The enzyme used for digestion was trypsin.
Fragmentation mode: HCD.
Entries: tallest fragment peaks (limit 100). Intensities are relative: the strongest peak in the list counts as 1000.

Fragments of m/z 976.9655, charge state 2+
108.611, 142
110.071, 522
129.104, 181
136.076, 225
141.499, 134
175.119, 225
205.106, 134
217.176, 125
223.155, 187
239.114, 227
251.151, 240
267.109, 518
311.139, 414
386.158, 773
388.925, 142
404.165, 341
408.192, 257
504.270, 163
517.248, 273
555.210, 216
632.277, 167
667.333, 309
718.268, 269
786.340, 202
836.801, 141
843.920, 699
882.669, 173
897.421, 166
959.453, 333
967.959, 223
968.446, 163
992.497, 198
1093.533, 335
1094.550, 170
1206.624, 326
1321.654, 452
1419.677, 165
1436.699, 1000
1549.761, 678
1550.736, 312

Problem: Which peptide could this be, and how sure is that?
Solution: HEHLN(deam)DITNLTNNFGGR
Reliability: very strong

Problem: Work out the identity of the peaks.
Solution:
110.071 H immonium
175.119 y(1)
223.155 HL-28 internal
239.114 a(2)
251.151 HL internal
267.109 b(2)
386.158 b(3)-18
404.165 b(3)
517.248 b(4)
632.277 b(5)
843.920 y(15)(2+)
967.959 p-18(2+)
968.446 p-17(2+)
992.497 y(9)
1093.533 y(10)
1206.624 y(11)
1321.654 y(12)
1419.677 y(13)-17
1436.699 y(13)
1549.761 y(14)

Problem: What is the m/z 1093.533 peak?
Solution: The annotation at m/z 1093.533 is y(10), which stands for the last 10 residues (TNLTNNFGGR), charge 1+.

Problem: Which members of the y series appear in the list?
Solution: y1, y9, y10, y11, y12, y13, y14 and y15.

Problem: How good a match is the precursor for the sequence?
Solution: The theoretical value, m/z 976.9641, yields a relative error of +1.4 ppm.